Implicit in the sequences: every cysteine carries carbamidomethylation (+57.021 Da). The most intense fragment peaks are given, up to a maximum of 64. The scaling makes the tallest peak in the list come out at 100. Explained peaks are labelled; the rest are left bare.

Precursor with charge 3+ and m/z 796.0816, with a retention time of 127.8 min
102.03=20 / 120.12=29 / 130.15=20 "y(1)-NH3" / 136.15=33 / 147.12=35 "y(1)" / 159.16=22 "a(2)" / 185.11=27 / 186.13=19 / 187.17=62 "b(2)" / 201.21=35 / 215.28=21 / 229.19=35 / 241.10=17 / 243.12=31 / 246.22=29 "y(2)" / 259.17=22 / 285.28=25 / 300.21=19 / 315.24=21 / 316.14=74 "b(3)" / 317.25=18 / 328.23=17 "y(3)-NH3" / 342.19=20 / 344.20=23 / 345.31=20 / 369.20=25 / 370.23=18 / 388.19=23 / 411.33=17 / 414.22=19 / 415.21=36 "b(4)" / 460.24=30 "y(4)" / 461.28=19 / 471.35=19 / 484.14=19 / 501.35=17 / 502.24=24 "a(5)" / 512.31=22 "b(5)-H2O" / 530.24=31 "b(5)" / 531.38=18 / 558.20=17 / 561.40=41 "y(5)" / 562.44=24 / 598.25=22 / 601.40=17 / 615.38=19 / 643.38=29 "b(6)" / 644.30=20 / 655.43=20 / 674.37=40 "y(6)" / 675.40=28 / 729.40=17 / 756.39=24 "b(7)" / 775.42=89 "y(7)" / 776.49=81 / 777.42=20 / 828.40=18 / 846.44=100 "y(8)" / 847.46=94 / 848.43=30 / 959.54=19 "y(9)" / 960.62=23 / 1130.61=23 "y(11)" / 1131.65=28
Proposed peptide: AN[Deamidated]EVDLLEEELGNLATLTDVVK
Estimated confidence: 0.95
Not ruled out: none
Molecular formula: C103H172N24O40
Theoretical neutral mass: 2385.2163 Da
Error: +2.8 ppm
Backbone bonds with an ion: 15 of 21
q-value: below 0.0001
Order not fixed by the main ion series: A1-N2, E8-L11, G12-N13, D19-V20

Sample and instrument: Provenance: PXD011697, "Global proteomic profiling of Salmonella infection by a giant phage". organism=Salmonella phage SPN3US. Recorded for this sample: material: cells; medium: M9CA medium with glucose. The digest was prepared with trypsin. What were the spectra measured on? Orbitrap Fusion Lumos. Low-resolution MS/MS; allow 0.5 m/z on fragment masses.